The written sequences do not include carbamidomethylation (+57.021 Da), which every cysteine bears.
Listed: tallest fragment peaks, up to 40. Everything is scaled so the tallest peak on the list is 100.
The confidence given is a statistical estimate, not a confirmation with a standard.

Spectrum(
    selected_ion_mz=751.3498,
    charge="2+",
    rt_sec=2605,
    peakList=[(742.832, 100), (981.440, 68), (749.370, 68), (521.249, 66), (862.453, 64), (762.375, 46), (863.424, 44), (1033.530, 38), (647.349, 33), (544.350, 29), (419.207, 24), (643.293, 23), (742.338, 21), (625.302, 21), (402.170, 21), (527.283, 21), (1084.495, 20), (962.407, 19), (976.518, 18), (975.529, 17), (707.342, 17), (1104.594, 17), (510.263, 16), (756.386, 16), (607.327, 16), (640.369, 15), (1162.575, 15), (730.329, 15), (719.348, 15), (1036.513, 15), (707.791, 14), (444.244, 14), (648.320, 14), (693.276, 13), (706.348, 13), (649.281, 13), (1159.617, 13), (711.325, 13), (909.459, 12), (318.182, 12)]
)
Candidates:
#1 RFDVGSGFDMSQR - 90%
Calculated monoisotopic mass: 1500.6780 Da | Precursor mass error: +4.7 ppm | Bond coverage: 3 of 12 | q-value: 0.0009
Labelled peaks: 521.249: y4+, 419.207: b3+, 719.348: b7+, 981.440: b9+, 402.170: b3-NH3+, 742.338: p-H2O++, 742.832: p-NH3++

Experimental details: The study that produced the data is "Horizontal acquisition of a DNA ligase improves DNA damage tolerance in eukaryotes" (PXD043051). The sample was sourced from Adineta vaga. Sample conditions: material: whole animal soluble protein extract. The peptides result from digestion with trypsin. Mass spectrometer: timsTOF Pro.